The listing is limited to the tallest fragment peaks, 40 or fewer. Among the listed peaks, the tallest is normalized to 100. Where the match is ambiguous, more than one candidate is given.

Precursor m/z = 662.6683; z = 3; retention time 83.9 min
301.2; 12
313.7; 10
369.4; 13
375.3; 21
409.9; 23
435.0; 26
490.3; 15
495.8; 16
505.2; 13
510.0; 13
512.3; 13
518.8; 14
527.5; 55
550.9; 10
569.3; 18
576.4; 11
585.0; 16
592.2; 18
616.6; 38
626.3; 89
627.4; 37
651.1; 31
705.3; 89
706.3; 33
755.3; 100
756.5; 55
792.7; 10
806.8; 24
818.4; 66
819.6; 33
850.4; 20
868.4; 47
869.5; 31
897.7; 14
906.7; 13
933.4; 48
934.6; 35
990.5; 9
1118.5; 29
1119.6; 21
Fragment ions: 375.3 = y3 +SIR | 512.3 = y4 +H | 569.3 = y5 +G | 626.3 = y6 +G | 313.7 = y6++ | 755.3 = y7 +E | 868.4 = y8 +L | 435.0 = y8++ | 527.5 = y10++ +GQ | 585.0 = y11++ +D | 505.2 = b2 +[+229.1629]-C[+57.0215]D | 592.2 = b3 +S | 705.3 = b4 +L | 818.4 = b5 +L | 409.9 = b5++ | 933.4 = b6 +D | 990.5 = b7 +G | 495.8 = b7++ | 1118.5 = b8 +Q | 616.6 = b9++ +L | 806.8 = b13++ | 906.7 = b15++ +SI | 550.9 = b8-H2O++ | 627.4 = y6 isotope | 706.3 = b4 isotope | 756.5 = y7 isotope | 819.6 = b5 isotope | 869.5 = y8 isotope | 934.6 = b6 isotope | 1119.6 = b8 isotope
Possible sequences: {"[+229.1629]-C[+57.0215]DSLLDGQLEGGHSIR": "99%"}
Formula: C79[13C]4H137N24[15N]O29S
Precursor error: -0.4 ppm
Bond coverage: 13 of 15
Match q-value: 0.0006
Order not fixed by the main ion series: C1-D2, S14-I15

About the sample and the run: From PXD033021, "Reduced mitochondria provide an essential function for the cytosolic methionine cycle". The sample under study is from Paratrimastix pyriformis. The peptides result from digestion with trypsin. The measurements used Orbitrap Fusion as the mass spectrometer and CID for fragmentation. Fragment m/z values are accurate only to about 0.5.